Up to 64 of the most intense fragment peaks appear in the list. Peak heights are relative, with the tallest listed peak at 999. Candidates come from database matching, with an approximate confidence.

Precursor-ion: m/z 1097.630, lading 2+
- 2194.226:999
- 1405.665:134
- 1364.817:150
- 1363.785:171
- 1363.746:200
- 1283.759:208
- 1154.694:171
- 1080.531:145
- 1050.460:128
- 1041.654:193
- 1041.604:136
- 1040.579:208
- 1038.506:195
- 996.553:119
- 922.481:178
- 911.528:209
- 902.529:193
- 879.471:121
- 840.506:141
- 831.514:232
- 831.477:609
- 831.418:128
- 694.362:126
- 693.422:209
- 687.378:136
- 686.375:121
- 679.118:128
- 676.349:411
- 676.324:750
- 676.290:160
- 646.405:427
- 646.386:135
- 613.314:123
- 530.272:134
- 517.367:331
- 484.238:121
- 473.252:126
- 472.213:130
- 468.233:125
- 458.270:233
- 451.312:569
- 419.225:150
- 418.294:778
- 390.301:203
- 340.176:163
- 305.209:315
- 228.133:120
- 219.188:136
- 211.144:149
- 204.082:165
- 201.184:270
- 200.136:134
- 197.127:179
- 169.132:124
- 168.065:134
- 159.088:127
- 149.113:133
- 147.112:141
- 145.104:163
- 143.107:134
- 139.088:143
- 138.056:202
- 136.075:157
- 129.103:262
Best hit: [iTRAQ8plex]-IVEANPLLEAFGNAK[iTRAQ8plex]
Est. probability: 99%
Also possible: n/a
Modifications: an iTRAQ 8-plex tag on the N-terminus and an iTRAQ 8-plex tag on K15
Explained intensity: 33%
Precursor neutral mass: 2193.245 Da
Order not shown by the fragments: A4-N5, P6-L7, A10-F11, G12-A14
Fragment assignments:
305.209: whole tag
390.301: a(1)
418.294: b(1)
451.312: y(1)
517.367: b(2)
646.405: b(3)
693.422: y(4)
831.477: b(5)
911.528: y(6)
1040.579: y(7)
1041.604: b(7)
1154.694: b(8)
1283.759: b(9)
1363.785: y(10)

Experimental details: Organism(s): Felis catus. Sample conditions: time: 7 days post-infection. Digestion: trypsin. Acquired on TripleTOF 5600.